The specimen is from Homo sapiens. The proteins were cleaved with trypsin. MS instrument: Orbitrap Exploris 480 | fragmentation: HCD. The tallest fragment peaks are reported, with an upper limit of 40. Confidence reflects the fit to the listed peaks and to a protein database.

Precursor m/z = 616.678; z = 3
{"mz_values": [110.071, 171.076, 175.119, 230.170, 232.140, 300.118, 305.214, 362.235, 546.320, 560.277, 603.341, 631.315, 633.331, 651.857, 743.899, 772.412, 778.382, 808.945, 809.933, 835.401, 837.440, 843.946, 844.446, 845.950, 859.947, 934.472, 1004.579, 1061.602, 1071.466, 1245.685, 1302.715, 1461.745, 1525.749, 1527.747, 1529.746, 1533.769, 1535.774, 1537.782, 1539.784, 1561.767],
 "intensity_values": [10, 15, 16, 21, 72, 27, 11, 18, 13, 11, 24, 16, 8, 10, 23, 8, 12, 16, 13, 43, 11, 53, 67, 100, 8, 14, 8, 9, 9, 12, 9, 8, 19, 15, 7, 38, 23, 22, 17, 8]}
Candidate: [TMTpro]-GP[Oxidation]AGPSGPAGK[TMTpro]DGR (0.75)
Measured neutral mass: 1847.012 Da
Peak assignments: {"y1": 175.12, "y2": 232.14, "whole tag": 305.21, "b1": 362.24, "b3": 546.32, "b4": 603.34, "y11²⁺": 651.86, "y13²⁺": 743.90, "b12²⁺": 808.95, "b7": 844.45, "y7": 1004.58, "y8": 1061.60, "y10": 1245.69, "y11": 1302.72}